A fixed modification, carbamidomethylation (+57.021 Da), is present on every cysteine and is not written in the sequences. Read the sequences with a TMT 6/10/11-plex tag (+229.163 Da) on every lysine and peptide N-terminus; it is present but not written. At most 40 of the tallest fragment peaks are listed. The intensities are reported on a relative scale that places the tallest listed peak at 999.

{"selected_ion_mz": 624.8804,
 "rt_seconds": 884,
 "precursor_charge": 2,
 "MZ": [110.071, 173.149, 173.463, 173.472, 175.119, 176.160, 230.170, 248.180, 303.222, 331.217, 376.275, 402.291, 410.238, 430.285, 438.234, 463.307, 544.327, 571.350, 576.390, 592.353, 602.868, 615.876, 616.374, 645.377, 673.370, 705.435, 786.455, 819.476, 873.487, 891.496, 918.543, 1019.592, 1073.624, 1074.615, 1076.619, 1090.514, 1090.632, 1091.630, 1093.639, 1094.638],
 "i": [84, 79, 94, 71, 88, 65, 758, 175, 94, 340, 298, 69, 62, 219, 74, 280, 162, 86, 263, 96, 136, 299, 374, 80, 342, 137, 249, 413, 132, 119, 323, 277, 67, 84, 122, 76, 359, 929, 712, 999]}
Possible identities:
1. TVNELSK (99%)
Calculated monoisotopic mass: 1247.7491 Da; Share of listed intensity explained: 51%
Matched peaks: 230.170 -> whole tag, 303.222 -> a1, 331.217 -> b1, 376.275 -> y1, 402.291 -> a2, 410.238 -> y5^2, 430.285 -> b2, 463.307 -> y2, 544.327 -> b3, 576.390 -> y3, 615.876 -> p-H2O^2, 616.374 -> p-H2O^2 isotope, 645.377 -> a4, 673.370 -> b4, 705.435 -> y4, 786.455 -> b5, 819.476 -> y5, 873.487 -> b6, 918.543 -> y6

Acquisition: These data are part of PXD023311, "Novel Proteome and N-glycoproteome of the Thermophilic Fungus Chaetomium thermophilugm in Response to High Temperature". The biological source of the sample is Thermochaetoides thermophila. Experimental condition: strain: CGMCC 3.17990; material: mycelium; medium: CCM medium; time: 3 days growth; temperature: 30, 50 and 55 °C mixed in one TMT set; fraction: 2. Peptides were produced with trypsin as the protease. Data were collected with HCD fragmentation on Q Exactive Plus.